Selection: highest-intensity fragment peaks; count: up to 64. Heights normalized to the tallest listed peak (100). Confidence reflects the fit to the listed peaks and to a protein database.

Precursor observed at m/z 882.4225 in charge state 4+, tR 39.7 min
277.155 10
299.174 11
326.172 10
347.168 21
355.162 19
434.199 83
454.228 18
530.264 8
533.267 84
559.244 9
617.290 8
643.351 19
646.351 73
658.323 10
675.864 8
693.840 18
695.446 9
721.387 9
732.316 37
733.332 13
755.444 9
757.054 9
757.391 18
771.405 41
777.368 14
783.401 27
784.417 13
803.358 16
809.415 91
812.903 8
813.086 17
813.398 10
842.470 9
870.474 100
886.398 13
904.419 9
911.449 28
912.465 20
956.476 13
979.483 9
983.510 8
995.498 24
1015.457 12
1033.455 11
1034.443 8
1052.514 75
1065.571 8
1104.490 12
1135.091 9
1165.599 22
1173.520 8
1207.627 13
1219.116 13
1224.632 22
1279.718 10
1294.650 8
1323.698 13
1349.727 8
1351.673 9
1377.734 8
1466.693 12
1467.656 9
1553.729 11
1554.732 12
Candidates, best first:
- LVMEGIQVPAGEVYDATEASN(deam)GELGWYLVSDGR 0.98
Modified residues: deamidation on N21; Formula: C155H236N38O54S; Calculated mass: 3525.6610 Da; Cleavages seen: 18 of 32; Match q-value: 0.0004; From protein: NADH-quinone oxidoreductase subunit D (nuoD, Q1D8S7); Residues: 336-368; Protein's organism: Myxococcus xanthus; Precursor neutral mass: 3525.661 Da; Residues whose order the peaks leave open: L1-G5, P9-E12, Y14-A19, D31-R33
Assignments: int(YL) at 277.155 | int(GIQ) at 299.174 | y3 at 347.168 | int(PAGE) at 355.162 | y4 at 434.199 | int(PAGEV) at 454.228 | b5 at 530.264 | y5 at 533.267 | int(PAGEVY) at 617.290 | b6 at 643.351 | y6 at 646.351 | b7 at 771.405 | y14++ at 777.368 | y7 at 809.415 | b8 at 870.474 | y8 at 995.498 | y9 at 1052.514 | y10 at 1165.599 | b12 at 1224.632 | y11 at 1294.650 | b13 at 1323.698 | y12 at 1351.673 | y13 at 1466.693 | y14 at 1553.729 | y14 isotope at 1554.732

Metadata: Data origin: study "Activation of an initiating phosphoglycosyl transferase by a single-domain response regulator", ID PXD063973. The sample was prepared from Myxococcus xanthus DK 1622. Experimental condition: strain: DK1622 background; material: cells. The proteins were cleaved with trypsin. The instrument in this experiment was Orbitrap Exploris 480; ions were fragmented by HCD.